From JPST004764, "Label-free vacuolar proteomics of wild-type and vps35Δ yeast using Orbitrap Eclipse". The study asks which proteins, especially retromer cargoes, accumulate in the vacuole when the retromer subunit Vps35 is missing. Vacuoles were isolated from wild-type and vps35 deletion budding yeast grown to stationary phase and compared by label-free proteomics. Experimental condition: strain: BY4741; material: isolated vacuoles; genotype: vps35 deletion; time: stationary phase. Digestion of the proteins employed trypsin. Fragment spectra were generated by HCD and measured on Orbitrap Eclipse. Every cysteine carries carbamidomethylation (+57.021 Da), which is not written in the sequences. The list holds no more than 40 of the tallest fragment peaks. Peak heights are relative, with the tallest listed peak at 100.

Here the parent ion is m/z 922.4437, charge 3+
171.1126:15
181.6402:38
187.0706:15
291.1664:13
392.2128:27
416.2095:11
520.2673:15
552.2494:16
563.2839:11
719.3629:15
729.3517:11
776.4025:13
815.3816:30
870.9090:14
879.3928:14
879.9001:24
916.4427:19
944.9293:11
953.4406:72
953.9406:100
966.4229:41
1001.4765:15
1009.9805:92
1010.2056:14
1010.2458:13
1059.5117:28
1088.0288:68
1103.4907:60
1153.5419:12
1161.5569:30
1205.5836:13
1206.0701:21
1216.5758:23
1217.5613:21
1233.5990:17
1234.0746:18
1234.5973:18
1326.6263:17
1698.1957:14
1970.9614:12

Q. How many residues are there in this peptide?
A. Its length is 26 residues.

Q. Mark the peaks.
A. 171.11 b2 | 187.07 int. GE | 291.17 y3 | 392.21 y4 | 520.27 y5 | 552.25 y10++ | 719.36 y7 | 729.35 b8-H2O | 815.38 y15++ | 870.91 y16-H2O++ | 879.39 y8 | 879.90 y16++ | 916.44 prec-H2O+++ | 944.93 y17-NH3++ | 953.44 y17++ | 953.94 y17++ M+1 | 966.42 y9 | 1001.48 y18-NH3++ | 1009.98 y18++ | 1059.51 y19++ | 1088.03 b20++ | 1103.49 y10 | 1161.56 y21++ | 1216.58 y11 | 1233.60 y23++ | 1326.63 y25++

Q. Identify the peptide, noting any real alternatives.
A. IGEGSFGVIFEGENILHSCQAQTGSK
Assignment confidence: very high, 99%
Close rivals: n/a

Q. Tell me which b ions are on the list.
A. b2 and b20.

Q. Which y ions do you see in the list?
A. y3, y4, y5, y7, y8, y9, y10, y11, y15, y16, y17, y18, y19, y21, y23 and y25.

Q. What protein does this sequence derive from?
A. Casein kinase I homolog 3 (YCK3, P39962), residues 20 to 45.

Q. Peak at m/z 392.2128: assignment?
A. m/z 392.2128 represents y4, namely the last 4 residues (TGSK), charge 1+.